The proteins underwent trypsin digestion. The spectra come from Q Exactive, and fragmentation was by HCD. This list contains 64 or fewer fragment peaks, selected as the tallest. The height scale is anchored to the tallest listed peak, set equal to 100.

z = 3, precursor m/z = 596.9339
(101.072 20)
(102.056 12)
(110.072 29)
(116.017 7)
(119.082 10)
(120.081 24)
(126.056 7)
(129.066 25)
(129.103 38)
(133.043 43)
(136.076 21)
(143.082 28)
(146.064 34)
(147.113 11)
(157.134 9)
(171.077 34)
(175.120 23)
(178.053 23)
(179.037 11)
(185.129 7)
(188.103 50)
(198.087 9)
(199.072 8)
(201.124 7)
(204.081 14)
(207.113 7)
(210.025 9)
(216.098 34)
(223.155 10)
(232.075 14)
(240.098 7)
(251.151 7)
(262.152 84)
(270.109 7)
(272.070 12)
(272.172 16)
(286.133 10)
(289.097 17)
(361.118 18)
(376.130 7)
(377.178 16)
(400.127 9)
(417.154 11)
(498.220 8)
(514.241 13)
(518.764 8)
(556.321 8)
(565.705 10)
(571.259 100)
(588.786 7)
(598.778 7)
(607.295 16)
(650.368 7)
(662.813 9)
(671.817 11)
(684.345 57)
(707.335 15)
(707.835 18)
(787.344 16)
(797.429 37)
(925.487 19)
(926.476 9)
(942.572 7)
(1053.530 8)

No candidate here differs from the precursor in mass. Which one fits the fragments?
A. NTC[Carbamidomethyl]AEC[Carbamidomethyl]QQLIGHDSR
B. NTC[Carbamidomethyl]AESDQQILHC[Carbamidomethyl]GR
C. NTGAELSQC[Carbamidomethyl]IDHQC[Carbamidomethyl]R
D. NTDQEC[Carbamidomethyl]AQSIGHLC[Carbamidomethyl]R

A, that is, NTC[Carbamidomethyl]AEC[Carbamidomethyl]QQLIGHDSR. Matched b and y ions by option: 15 for A, 7 for B, 3 for C and 3 for D.

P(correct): 99%
Peak identities:
| m/z | ion |
|---|---|
| 101.072 | immonium Q |
| 102.056 | immonium E |
| 110.072 | immonium H |
| 133.043 | immonium C(cam) |
| 175.120 | y1 |
| 188.103 | a2 |
| 198.087 | b2-H2O |
| 199.072 | b2-NH3 |
| 204.081 | internal-C[Carbamidomethyl]A-CO |
| 216.098 | b2 |
| 232.075 | internal-C[Carbamidomethyl]A |
| 262.152 | y2 |
| 286.133 | y5++ |
| 289.097 | internal-C[Carbamidomethyl]Q |
| 361.118 | internal-C[Carbamidomethyl]AE |
| 376.130 | b3 |
| 377.178 | y3 |
| 417.154 | internal-C[Carbamidomethyl]QQ |
| 514.241 | y4 |
| 518.764 | y9-NH3++ |
| 571.259 | y5 |
| 598.778 | y10-NH3++ |
| 607.295 | y10++ |
| 662.813 | y11-H2O++ |
| 671.817 | y11++ |
| 684.345 | y6 |
| 707.335 | y12++ |
| 707.835 | y12++ isotope |
| 787.344 | y13++ |
| 797.429 | y7 |
| 925.487 | y8 |